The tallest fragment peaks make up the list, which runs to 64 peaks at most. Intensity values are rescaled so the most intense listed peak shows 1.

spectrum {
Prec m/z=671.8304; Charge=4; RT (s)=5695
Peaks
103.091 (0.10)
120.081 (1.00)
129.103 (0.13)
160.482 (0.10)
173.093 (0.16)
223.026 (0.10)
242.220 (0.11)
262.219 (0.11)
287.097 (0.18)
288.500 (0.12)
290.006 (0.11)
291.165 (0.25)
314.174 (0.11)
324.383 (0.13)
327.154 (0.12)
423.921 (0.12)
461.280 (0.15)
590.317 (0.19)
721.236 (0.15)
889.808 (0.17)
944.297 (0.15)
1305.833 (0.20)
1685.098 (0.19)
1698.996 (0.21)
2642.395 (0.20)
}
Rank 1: DGNIITGC(+57.02)GAGAAEEFSFALIEAVSGK - 0.60; alternatively something unlisted - 0.40
Precursor neutral mass: 2683.292 Da
Marked peaks: {"291.165": "y3", "461.280": "y5", "590.317": "y6", "287.097": "b3", "129.103": "y1-H2O", "120.081": "F immonium"}

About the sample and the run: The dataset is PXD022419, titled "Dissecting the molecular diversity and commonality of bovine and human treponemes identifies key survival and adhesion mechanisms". Recorded for this sample: material: cell pellet. The proteins were cleaved with trypsin. Measurements were performed with Q Exactive as the instrument.